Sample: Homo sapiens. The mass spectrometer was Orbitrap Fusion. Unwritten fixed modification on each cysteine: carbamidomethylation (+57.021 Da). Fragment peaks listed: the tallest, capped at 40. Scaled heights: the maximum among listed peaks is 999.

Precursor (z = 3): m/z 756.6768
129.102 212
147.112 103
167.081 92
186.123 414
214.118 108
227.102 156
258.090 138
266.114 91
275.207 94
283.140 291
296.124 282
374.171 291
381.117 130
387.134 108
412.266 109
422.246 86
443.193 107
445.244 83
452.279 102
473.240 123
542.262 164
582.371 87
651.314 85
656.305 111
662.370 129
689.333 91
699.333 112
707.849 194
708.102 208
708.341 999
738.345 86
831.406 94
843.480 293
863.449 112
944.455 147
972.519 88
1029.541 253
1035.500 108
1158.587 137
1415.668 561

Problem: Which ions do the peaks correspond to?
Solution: y1 at 147.112, y2 at 275.207, y3 at 412.266, y5 at 582.371, y8 at 843.480, y8^2 at 422.246, y9 at 972.519, y10 at 1029.541, y11 at 1158.587, y13 at 1415.668, y13^2 at 708.341, y15^2 at 831.406, y17^2 at 944.455, b2 at 214.118, b3 at 381.117, y1-H2O at 129.102, y13-H2O^2 at 699.333, b3-H3PO4 at 283.140, b6-H3PO4 at 656.305, a2 at 186.123, int PE at 227.102, int PC at 258.090, int PEF at 374.171, int PCE at 387.134, int PEFV at 473.240

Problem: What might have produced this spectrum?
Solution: NVS[+79.9663]PEFVPCEGEGGFGLHKK
P(correct): 0.99

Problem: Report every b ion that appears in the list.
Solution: b2 and b3.

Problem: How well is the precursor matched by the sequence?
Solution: A theoretical m/z of 756.6767 puts the error at +0.2 ppm.